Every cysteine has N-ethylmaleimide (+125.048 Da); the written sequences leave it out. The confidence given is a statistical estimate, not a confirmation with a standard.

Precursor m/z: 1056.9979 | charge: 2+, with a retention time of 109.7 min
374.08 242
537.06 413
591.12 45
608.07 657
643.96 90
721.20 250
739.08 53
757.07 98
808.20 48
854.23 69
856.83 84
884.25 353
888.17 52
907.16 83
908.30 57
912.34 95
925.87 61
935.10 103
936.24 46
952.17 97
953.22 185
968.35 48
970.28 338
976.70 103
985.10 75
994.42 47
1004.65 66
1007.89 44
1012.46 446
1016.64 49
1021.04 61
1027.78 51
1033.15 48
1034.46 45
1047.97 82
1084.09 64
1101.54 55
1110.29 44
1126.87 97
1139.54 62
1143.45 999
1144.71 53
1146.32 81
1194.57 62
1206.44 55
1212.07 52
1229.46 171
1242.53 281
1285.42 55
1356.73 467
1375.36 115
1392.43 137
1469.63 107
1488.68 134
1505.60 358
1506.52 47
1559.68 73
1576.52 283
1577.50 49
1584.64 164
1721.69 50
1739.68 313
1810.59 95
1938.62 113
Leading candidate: ACTQDLNVMQYIAYAQR
Assignment confidence: 0.99
Modifications: only the fixed ones
Formula: C91H141N25O29S2
Monoisotopic mass: 2111.9768 Da
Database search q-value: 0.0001
Observed mass: 2111.981 Da
Order not shown by the fragments: A1-C2
Matched peaks:
374.08 242 y3
537.06 413 y4
591.12 45 y5-NH3
608.07 657 y5
643.96 90 b5
721.20 250 y6
739.08 53 b6-H2O
757.07 98 b6
808.20 48 ?
854.23 69 b7-NH3
856.83 84 y14++
884.25 353 y7
888.17 52 ?
907.16 83 y15++
908.30 57 ?
912.34 95 ?
925.87 61 ?
935.10 103 ?
936.24 46 ?
952.17 97 b8-H2O
953.22 185 b8-NH3
968.35 48 ?
970.28 338 b8
976.70 103 ?
985.10 75 ?
994.42 47 y8-H2O
1004.65 66 ?
1007.89 44 ?
1012.46 446 y8
1016.64 49 ?
1021.04 61 ?
1027.78 51 ?
1033.15 48 ?
1034.46 45 ?
1047.97 82 p-H2O++
1084.09 64 ?
1101.54 55 b9
1110.29 44 ?
1126.87 97 ?
1139.54 62 ?
1143.45 999 y9
1144.71 53 ?
1146.32 81 ?
1194.57 62 ?
1206.44 55 ?
1212.07 52 ?
1229.46 171 b10
1242.53 281 y10
1285.42 55 ?
1356.73 467 y11
1375.36 115 b11-NH3
1392.43 137 b11
1469.63 107 y12
1488.68 134 b12-NH3
1505.60 358 b12
1506.52 47 b12 isotope
1559.68 73 b13-NH3
1576.52 283 b13
1577.50 49 b13 isotope
1584.64 164 y13
1721.69 50 b14-H2O
1739.68 313 b14
1810.59 95 b15
1938.62 113 b16

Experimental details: The proteins were cleaved with trypsin. MS2 spectra: CID, acquired on Orbitrap Fusion Lumos. Fragment tolerance: 0.5 m/z.